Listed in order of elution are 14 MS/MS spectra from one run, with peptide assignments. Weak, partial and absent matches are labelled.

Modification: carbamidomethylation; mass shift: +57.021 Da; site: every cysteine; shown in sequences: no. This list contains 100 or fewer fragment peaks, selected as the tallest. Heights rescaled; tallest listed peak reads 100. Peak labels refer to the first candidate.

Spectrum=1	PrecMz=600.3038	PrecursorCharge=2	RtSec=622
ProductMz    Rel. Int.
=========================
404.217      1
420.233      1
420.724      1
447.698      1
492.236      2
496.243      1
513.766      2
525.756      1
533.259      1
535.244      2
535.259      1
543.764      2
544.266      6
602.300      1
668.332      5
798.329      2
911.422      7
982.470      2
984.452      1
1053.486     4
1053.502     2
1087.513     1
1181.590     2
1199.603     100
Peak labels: 1199.603 (p+), 911.422 (b8+), 668.332 (b6+), 543.764 (y10++), 1053.502 (b10+), 535.244 (y10-NH3++), 982.470 (b9+), 404.217 (y4+), 447.698 (b8-NH3++)
Proposed sequence: LPDRADQDAAK (fairly high)
Modified residues: none; Chemical formula: C49H82N16O19; Backbone bonds with an ion: 6 of 10; From protein: Lysine--tRNA ligase (lysS, B8GXH3); Residues: 32-42; Measured neutral mass: 1198.593 Da

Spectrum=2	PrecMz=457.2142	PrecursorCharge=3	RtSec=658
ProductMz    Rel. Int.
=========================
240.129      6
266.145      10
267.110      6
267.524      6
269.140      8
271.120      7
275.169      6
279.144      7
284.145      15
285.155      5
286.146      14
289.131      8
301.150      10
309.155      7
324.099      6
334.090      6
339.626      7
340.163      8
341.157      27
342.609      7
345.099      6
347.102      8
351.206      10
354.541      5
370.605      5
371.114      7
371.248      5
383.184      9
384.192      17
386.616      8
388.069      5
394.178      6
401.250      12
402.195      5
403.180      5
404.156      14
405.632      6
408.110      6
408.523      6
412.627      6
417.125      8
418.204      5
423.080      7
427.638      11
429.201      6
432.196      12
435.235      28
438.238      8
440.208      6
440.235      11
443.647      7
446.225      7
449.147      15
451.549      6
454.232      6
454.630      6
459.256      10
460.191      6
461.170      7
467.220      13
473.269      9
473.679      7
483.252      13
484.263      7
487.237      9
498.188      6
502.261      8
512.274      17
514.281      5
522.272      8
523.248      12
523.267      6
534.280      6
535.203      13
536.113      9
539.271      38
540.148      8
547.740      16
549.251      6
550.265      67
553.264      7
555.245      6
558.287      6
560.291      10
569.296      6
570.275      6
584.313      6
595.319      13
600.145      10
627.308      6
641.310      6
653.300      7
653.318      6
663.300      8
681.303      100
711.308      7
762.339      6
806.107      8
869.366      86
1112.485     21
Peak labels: 681.303 (y5+), 869.366 (y7+), 550.265 (y4+), 435.235 (y3+), 341.157 (y5++), 1112.485 (y10+), 547.740 (y10-H2O++), 404.156 (internal DCK), 483.252 (b5-H2O+), 535.203 (internal MDCK), 301.150 (internal SGVG), 663.300 (y5-H2O+), 558.287 (b6+), 402.195 (b4+)
Proposed sequence: EKSGVGMMDCKK (high)
Modified residues: only the fixed ones; Chemical formula: C54H96N16O19S3; Backbone bonds with an ion: 7 of 11; From protein: Elongation factor Ts (tsf, B8GWS2); Residues: 14-25; Measured neutral mass: 1368.621 Da

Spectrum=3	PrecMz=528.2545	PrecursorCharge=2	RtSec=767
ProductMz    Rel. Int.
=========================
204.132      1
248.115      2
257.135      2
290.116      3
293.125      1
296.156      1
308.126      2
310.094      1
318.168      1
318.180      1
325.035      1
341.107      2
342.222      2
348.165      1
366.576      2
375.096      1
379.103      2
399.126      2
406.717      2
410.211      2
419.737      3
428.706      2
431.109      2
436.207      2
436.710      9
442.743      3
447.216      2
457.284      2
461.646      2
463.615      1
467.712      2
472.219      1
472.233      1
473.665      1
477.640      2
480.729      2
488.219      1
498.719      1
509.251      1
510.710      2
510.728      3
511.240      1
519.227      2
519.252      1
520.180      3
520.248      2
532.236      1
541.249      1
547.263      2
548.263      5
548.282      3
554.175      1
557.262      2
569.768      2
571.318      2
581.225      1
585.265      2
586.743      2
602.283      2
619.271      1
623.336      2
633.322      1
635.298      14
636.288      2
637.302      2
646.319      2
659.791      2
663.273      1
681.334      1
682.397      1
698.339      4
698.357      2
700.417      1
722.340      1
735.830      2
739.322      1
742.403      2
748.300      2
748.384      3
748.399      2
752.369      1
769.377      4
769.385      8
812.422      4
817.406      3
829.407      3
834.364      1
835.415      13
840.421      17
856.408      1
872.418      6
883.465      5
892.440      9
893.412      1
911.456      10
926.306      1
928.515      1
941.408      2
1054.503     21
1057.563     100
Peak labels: 635.298 (y6+), 835.415 (y8+), 892.440 (y9+), 548.263 (y5+), 290.116 (b3-H2O+), 748.384 (y7+), 817.406 (y8-H2O+), 308.126 (b3+), 447.216 (y4+), 204.132 (y2+), 519.252 (p-H2O++), 834.364 (b8-H2O+), 318.180 (y3+)
Proposed sequence: YGSLSTENGK (high)
Modified residues: none; Chemical formula: C44H70N12O18; Backbone bonds with an ion: 8 of 9; From protein: histidine kinase (CCNA_03675, A0A0H3CCT3); Residues: 386-395; Measured neutral mass: 1054.494 Da

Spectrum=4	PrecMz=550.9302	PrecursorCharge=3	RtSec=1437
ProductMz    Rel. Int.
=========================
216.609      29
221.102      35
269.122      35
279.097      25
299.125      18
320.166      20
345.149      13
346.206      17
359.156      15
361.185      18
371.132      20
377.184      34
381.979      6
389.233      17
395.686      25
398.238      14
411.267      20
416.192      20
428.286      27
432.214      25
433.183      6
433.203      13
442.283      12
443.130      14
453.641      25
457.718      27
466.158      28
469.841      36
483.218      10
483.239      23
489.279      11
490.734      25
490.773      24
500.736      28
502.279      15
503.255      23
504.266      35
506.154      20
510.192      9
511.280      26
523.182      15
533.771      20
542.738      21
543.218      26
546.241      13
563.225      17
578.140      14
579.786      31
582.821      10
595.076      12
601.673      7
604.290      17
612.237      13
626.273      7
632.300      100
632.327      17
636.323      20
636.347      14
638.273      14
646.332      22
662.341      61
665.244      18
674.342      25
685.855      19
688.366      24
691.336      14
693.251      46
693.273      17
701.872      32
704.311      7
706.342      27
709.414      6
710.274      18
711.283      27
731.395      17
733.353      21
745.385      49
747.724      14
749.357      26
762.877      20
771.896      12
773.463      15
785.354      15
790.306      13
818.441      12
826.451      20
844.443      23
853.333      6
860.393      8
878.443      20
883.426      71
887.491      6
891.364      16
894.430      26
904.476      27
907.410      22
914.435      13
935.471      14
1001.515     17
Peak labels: 632.300 (y6+), 745.385 (y7+), 693.251 (b6-NH3+), 432.214 (y4+), 503.255 (y5+), 844.443 (y8+), 826.451 (y8-H2O+), 361.185 (y3+), 710.274 (b6+), 563.225 (b5-H2O+), 790.306 (b7-NH3+), 510.192 (b4+)
Proposed sequence: QHEDAEPVIEAAADR (high)
Modified residues: none; Chemical formula: C68H107N21O27; Backbone bonds with an ion: 8 of 14; From protein: Dihydrofolate synthase/folylpolyglutamate synthase (CCNA_03655, A0A0H3CDY1); Residues: 199-213; Measured neutral mass: 1649.769 Da

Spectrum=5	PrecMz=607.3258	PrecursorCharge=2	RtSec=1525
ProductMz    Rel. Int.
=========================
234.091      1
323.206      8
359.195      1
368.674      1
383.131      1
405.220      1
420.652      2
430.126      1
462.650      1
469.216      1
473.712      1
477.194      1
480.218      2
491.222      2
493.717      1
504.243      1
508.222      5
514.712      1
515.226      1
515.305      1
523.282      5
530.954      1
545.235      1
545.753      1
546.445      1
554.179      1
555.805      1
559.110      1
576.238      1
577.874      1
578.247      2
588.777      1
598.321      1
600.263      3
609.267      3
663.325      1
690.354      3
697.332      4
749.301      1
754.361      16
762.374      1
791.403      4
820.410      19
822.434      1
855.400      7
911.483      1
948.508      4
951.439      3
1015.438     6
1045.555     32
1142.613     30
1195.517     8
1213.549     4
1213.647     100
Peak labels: 1213.647 (p+), 1045.555 (y8+), 1142.613 (y9+), 820.410 (y6+), 323.206 (internal PPK), 523.282 (y8++), 948.508 (y7+), 911.483 (b8+), 598.321 (p-H2O++)
Proposed sequence: APPKPSFWQR (high)
Modified residues: none; Chemical formula: C58H84N16O13; Backbone bonds with an ion: 5 of 9; From protein: Aldo-keto reductase family protein (CCNA_02590, A0A0H3C9H2); Residues: 202-211; Measured neutral mass: 1212.637 Da

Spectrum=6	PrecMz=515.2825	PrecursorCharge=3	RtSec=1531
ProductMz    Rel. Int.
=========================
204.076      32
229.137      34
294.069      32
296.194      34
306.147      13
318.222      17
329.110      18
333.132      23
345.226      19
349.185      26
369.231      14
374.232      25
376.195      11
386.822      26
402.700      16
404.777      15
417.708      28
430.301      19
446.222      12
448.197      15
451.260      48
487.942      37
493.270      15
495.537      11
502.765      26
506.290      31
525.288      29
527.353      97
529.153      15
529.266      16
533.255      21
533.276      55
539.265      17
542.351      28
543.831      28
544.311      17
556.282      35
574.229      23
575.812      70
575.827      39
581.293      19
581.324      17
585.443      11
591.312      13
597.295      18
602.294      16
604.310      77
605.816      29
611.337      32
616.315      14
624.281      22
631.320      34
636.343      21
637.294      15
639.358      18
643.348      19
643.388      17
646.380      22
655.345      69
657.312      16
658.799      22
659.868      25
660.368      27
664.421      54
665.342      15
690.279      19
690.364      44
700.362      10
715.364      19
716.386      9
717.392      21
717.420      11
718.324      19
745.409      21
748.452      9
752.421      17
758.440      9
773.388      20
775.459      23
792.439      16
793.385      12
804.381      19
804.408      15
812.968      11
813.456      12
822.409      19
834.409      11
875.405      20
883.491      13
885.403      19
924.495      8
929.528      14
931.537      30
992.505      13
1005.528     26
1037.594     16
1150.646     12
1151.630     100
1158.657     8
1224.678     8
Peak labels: 527.353 (y5+), 575.812 (y10++), 655.345 (b12-NH3++), 664.421 (y6+), 690.364 (b13-H2O++), 611.337 (y11++), 660.368 (y12++ isotope), 659.868 (y12++), 624.281 (internal PEIM[+15.9949]H), 430.301 (y4+), 715.364 (b7-H2O+), 602.294 (b6-H2O+), 306.147 (b3-NH3+), 1150.646 (y10+), 376.195 (b4-H2O+)
Proposed sequence: QPPAPEIM[+15.9949]HPLVAK (fairly high)
Modified residues: oxidation on M8; Chemical formula: C70H114N18O19S; Backbone bonds with an ion: 6 of 13; From protein: Pyruvate, phosphate dikinase (CCNA_01538, A0A0H3C7L8); Residues: 717-730; Measured neutral mass: 1542.826 Da

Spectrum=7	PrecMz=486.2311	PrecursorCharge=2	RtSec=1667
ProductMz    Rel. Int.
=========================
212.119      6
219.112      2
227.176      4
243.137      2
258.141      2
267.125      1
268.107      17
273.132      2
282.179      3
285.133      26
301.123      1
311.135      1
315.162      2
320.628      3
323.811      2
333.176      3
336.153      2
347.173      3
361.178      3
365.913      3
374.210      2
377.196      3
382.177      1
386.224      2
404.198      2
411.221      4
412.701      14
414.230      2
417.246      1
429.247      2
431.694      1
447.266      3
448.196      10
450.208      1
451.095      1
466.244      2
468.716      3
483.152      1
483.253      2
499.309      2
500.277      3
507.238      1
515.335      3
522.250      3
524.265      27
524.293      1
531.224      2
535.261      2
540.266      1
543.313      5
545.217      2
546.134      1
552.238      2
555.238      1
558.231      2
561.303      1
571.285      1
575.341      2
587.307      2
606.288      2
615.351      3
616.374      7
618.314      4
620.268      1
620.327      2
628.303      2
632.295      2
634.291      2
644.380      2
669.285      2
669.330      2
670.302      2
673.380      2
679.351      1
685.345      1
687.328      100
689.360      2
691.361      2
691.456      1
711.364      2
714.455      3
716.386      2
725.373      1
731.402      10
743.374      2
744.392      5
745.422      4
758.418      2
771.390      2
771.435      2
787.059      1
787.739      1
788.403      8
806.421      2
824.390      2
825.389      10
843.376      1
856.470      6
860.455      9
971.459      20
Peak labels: 687.328 (y5+), 524.265 (y4+), 285.133 (b2+), 971.459 (p+), 412.701 (y6++), 448.196 (b3+), 377.196 (y3+), 219.112 (internal FA), 670.302 (y5-NH3+), 824.390 (y6+), 267.125 (b2-H2O+), 507.238 (y4-NH3+), 382.177 (internal YFA)
Proposed sequence: FHYFAMR (fairly high)
Modified residues: none; Chemical formula: C47H62N12O9S; Backbone bonds with an ion: 4 of 6; From protein: Cytokinin riboside 5'-monophosphate phosphoribohydrolase (CCNA_00853, A0A0H3C6P1); Residues: 153-159; Measured neutral mass: 970.448 Da

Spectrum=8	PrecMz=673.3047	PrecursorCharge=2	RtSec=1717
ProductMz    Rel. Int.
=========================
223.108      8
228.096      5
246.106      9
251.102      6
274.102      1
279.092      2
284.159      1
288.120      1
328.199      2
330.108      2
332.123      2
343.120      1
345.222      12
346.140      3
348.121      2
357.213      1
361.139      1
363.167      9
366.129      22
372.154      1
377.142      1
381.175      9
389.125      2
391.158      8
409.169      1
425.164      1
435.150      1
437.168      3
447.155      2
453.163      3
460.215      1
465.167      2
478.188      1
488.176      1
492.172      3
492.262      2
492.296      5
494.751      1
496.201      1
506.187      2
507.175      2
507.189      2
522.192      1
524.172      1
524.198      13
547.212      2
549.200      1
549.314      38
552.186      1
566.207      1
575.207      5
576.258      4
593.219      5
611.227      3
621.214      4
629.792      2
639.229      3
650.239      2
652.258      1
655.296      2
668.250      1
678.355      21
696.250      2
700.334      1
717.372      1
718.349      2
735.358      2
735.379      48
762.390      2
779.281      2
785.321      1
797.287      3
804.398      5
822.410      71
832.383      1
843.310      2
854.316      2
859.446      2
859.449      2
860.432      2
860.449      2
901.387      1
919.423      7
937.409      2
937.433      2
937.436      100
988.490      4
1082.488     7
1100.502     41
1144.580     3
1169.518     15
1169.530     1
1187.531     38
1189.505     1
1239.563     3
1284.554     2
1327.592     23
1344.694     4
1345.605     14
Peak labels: 937.436 (y9+), 822.410 (y8+), 735.379 (y7+), 1100.502 (y10+), 1187.531 (y11+), 549.314 (y5+), 366.129 (internal SYD), 678.355 (y6+), 1169.518 (y11-H2O+), 1345.605 (p+), 524.198 (b5+), 345.222 (y3+), 246.106 (b3+), 381.175 (a4+), 223.108 (internal SY-CO), 391.158 (b4-H2O+), 919.423 (y9-H2O+), 1082.488 (y10-H2O+), 251.102 (internal SY), 804.398 (y8-H2O+), 492.296 (y4+), 593.219 (b6-H2O+), 228.096 (b3-H2O+), 437.168 (internal ASYD), 797.287 (b8+), 453.163 (internal SYDS), 611.227 (b6+), 506.187 (b5-H2O+), 779.281 (b8-H2O+), 629.792 (y12++), 718.349 (y7-NH3+), 854.316 (b9+), 650.239 (b7-H2O+), 348.121 (internal SYD-H2O), 328.199 (y3-NH3+), 409.169 (b4+), 668.250 (b7+), 496.201 (a5+), 274.102 (internal SGE), 717.372 (y7-H2O+), 460.215 (y9-H2O++)
Proposed sequence: SASYDSGEGFGLR (high)
Modified residues: none; Chemical formula: C57H84N16O22; Backbone bonds with an ion: 10 of 12; From protein: Zn-dependent protease TldD (CCNA_03522, A0A0H3CDI5); Residues: 58-70; Measured neutral mass: 1344.595 Da
Likely co-fragmented peptide: TVGVEPAQAVMSR [z=2] - 357.213 (b4+), 492.262 (y4+), 762.390 (y7+), 859.446 (y8+), 988.490 (y9+), 1144.580 (y11+)

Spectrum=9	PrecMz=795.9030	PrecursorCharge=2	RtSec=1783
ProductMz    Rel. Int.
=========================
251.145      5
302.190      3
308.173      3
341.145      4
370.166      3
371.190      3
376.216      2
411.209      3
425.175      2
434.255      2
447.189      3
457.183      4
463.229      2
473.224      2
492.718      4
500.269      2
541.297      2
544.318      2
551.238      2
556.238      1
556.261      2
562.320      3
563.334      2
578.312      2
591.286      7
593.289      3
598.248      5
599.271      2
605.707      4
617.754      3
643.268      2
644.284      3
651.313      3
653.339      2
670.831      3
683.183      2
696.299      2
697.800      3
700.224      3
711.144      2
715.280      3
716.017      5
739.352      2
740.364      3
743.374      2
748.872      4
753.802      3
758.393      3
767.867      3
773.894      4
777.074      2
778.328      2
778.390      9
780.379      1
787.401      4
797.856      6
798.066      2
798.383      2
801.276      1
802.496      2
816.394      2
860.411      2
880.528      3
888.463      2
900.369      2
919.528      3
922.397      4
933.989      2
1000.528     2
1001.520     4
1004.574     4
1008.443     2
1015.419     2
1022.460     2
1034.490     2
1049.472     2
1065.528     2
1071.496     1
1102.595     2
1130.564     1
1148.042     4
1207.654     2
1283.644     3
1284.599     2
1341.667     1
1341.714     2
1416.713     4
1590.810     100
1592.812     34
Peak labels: 1590.810 (p+), 591.286 (b6+), 251.145 (b2+), 1416.713 (b13+), 787.401 (p-NH3++), 308.173 (b3+), 758.393 (y6-NH3+), 1283.644 (y11+), 670.831 (y12++), 1000.528 (y8+), 739.352 (y13++), 816.394 (b8+), 798.383 (b8-H2O+), 563.334 (y4+)
Proposed sequence: LHGPGEPQPDFQLR (fairly high)
Modified residues: none; Chemical formula: C71H107N21O21; Backbone bonds with an ion: 7 of 13; From protein: Aminobutyraldehyde dehydrogenase (CCNA_03278, A0A0H3CB81); Residues: 320-333; Measured neutral mass: 1589.791 Da

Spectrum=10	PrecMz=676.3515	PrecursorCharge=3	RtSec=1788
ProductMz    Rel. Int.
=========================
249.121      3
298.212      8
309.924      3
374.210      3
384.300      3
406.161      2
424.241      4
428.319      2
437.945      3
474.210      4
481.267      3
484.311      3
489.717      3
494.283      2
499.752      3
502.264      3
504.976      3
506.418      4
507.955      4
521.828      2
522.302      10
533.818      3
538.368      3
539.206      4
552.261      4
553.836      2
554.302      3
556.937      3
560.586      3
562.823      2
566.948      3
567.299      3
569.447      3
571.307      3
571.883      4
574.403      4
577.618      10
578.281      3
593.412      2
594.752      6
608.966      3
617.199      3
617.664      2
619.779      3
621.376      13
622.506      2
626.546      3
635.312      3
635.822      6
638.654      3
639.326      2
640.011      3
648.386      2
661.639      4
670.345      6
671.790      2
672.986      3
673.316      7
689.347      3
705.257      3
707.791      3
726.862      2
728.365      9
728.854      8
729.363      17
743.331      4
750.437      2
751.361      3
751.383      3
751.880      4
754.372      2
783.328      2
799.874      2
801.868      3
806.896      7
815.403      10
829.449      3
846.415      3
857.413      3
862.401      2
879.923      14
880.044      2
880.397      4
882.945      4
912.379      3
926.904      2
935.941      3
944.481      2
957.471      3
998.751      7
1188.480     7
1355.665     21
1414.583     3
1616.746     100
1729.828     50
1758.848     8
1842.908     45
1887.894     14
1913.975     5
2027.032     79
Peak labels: 1616.746 (y15+), 2027.032 (p+), 1729.828 (y16+), 1842.908 (y17+), 1355.665 (y13+), 728.365 (y7+), 298.212 (b3+), 728.854 (y14++), 670.345 (p-H2O+++), 1913.975 (y18+), 957.471 (y18++), 374.210 (y4+), 502.264 (y5+), 638.654 (y18+++), 754.372 (b14-H2O++), 799.874 (y15-H2O++)
Proposed sequence: LALICTSARPDTPEQAAGR (high)
Modified residues: only the fixed ones; Chemical formula: C84H143N27O29S; Backbone bonds with an ion: 9 of 18; From protein: Alpha/beta hydrolase family protein (CCNA_02851, A0A0H3CD92); Residues: 82-100; Measured neutral mass: 2026.033 Da

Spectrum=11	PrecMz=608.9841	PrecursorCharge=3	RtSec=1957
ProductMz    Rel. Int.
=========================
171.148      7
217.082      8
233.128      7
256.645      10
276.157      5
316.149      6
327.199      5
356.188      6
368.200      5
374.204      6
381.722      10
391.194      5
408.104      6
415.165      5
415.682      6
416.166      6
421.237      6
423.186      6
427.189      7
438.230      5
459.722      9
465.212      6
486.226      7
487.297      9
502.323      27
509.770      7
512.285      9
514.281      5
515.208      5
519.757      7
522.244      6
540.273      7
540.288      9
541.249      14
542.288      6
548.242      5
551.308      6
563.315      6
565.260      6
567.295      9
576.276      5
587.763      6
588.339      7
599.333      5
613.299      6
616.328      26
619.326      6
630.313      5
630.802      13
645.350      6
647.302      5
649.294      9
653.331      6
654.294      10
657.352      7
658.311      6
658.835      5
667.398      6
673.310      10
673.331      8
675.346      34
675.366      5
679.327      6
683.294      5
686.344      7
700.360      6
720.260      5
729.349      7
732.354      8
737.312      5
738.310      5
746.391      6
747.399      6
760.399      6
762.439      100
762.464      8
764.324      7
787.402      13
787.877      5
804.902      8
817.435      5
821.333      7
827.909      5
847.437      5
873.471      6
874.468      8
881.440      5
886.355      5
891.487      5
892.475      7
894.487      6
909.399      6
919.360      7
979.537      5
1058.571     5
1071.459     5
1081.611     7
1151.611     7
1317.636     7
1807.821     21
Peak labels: 762.439 (y6+), 675.346 (b6+), 502.323 (y4+), 381.722 (y6++), 540.288 (y9++), 487.297 (internal PYLI), 567.295 (y10-NH3++), 512.285 (b5+), 874.468 (y7-NH3+), 804.902 (y14-H2O++), 729.349 (b7-NH3+), 171.148 (a2+), 873.471 (y7-H2O+), 658.311 (b6-NH3+), 746.391 (b7+), 327.199 (b3+), 891.487 (y7+), 847.437 (b8+), 438.230 (b4-NH3+), 276.157 (y2+)
Proposed sequence: VVQQGYATSEPYLIEK (high)
Modified residues: none; Chemical formula: C83H129N19O27; Backbone bonds with an ion: 9 of 15; From protein: ABC transporter substrate-binding protein (CCNA_02716, A0A0H3CCW7); Residues: 182-197; Measured neutral mass: 1823.930 Da

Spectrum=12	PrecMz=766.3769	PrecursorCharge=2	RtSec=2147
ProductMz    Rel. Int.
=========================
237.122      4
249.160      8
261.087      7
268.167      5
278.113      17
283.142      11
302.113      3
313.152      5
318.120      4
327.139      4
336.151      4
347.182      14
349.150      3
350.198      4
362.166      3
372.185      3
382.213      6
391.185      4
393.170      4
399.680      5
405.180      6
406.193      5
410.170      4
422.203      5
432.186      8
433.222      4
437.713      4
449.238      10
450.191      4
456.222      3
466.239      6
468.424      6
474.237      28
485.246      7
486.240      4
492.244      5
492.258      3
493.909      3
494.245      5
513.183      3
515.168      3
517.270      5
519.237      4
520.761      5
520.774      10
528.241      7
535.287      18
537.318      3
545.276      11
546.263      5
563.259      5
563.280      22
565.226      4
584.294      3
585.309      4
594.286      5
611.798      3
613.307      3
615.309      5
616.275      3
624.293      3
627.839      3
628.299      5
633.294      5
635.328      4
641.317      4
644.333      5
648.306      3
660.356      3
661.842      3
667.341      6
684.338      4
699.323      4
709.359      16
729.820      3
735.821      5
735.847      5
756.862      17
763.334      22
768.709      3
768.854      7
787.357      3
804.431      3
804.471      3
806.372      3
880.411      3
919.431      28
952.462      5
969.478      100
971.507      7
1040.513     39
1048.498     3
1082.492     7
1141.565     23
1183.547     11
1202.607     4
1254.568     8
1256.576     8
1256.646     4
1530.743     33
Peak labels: 969.478 (y8+), 1040.513 (y9+), 474.237 (b4-H2O+), 1141.565 (y10+), 563.280 (b5+), 535.287 (a5+), 278.113 (b2+), 709.359 (y6+), 545.276 (b5-H2O+), 261.087 (b2-NH3+), 485.246 (y8++), 492.244 (b4+), 952.462 (y8-NH3+), 520.761 (y9++), 546.263 (b5-NH3+), 880.411 (b8+), 372.185 (internal GSLN), 806.372 (b7-NH3+)
Proposed sequence: YNITAPYGSLNYR (high)
Modified residues: none; Chemical formula: C70H102N18O21; Backbone bonds with an ion: 6 of 12; From protein: TonB-dependent receptor (CCNA_03096, A0A0H3CC95); Residues: 506-518; Measured neutral mass: 1530.739 Da
Likely co-fragmented peptide: YLATYGVDLCEAR [z=2] - 449.238 (b4+), 763.334 (y6+), 919.431 (y8+), 1082.492 (y9+), 1254.568 (y11+)

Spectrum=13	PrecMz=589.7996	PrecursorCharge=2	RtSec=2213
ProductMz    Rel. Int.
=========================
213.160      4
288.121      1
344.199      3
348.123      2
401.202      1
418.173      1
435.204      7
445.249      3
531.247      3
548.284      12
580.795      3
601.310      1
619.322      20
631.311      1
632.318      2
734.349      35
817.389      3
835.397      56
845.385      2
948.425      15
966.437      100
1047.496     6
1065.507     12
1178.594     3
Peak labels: 966.437 (y8+), 835.397 (y7+), 734.349 (y6+), 619.322 (y5+), 948.425 (y8-H2O+), 1065.507 (y9+), 548.284 (y4+), 435.204 (y3+), 1047.496 (y9-H2O+), 213.160 (b2+), 580.795 (p-H2O++), 1178.594 (p+), 445.249 (b4+), 344.199 (b3+), 817.389 (y7-H2O+), 348.123 (internal MTD), 601.310 (y5-H2O+), 401.202 (internal TDAL), 631.311 (b6+), 418.173 (y3-NH3+), 288.121 (internal TDA)
Proposed sequence: LVMTDALMER (high)
Modified residues: none; Chemical formula: C49H87N13O16S2; Backbone bonds with an ion: 7 of 9; From protein: Ribosome maturation factor RimP (rimP, B8GX01); Residues: 160-169; Measured neutral mass: 1177.585 Da

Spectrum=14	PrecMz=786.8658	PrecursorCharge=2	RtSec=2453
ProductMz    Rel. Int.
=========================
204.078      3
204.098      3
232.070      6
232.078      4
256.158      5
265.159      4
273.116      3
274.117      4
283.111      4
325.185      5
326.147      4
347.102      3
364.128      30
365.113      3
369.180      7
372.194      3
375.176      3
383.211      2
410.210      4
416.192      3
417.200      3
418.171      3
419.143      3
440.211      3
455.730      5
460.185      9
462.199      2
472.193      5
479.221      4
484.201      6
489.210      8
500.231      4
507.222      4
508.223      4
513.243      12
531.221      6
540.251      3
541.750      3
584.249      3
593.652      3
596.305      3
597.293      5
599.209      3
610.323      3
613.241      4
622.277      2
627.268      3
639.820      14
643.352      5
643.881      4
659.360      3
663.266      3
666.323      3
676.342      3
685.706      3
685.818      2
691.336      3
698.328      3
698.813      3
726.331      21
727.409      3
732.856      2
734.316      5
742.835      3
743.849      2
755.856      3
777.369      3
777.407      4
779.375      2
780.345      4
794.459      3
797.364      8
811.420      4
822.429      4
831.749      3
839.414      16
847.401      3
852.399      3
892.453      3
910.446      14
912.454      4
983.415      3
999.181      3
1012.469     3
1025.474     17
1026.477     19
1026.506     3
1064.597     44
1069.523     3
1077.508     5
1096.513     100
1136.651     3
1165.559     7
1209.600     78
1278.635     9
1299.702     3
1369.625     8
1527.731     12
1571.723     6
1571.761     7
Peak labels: 1026.477 (y9+ isotope), 1025.474 (y9+), 839.414 (y7+), 910.446 (y8+), 513.243 (y9++), 734.316 (b7+), 455.730 (y8++), 892.453 (y8-H2O+), 663.266 (b6+)
Proposed sequence: TLM[+15.9949]GEDASESLFTR (low)
Measured neutral mass: 1571.717 Da

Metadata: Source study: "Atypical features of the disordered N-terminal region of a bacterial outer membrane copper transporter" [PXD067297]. Species sampled: Caulobacter vibrioides NA1000. The sample was digested using trypsin. Acquisition was done on timsTOF Pro.